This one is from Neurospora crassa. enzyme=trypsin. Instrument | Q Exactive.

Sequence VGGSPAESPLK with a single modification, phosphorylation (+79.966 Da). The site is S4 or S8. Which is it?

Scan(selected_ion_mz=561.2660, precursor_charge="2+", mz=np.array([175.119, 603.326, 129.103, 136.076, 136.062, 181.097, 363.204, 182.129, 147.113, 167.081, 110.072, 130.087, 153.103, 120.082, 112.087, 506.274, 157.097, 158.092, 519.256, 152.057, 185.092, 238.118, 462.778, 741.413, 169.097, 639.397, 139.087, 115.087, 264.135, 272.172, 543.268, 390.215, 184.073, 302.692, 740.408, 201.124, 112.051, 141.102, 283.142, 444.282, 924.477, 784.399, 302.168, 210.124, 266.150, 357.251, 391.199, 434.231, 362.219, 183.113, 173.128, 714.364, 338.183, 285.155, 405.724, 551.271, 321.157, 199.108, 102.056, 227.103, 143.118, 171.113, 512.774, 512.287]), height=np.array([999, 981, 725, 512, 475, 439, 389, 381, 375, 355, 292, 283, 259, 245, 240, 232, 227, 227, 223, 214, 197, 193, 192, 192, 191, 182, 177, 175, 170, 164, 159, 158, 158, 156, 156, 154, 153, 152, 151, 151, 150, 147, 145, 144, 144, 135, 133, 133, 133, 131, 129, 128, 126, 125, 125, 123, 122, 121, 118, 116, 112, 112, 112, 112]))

A fit to y4 at 444.282 and y7 at 741.413 is obtained with S4 and not with S8. The modified residue is S4: VGGS[+79.9663]PAESPLK.

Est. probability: 99%
Ion assignments:
mz,ion
147.113,y1
357.251,y3
444.282,y4
741.413,y7
157.097,b2
130.087,y1-NH3
405.724,y8-H3PO4++
434.231,y9-H3PO4++
924.477,y10-H3PO4
139.087,b2-H2O
283.142,b4-H3PO4
129.103,a2
102.056,imm E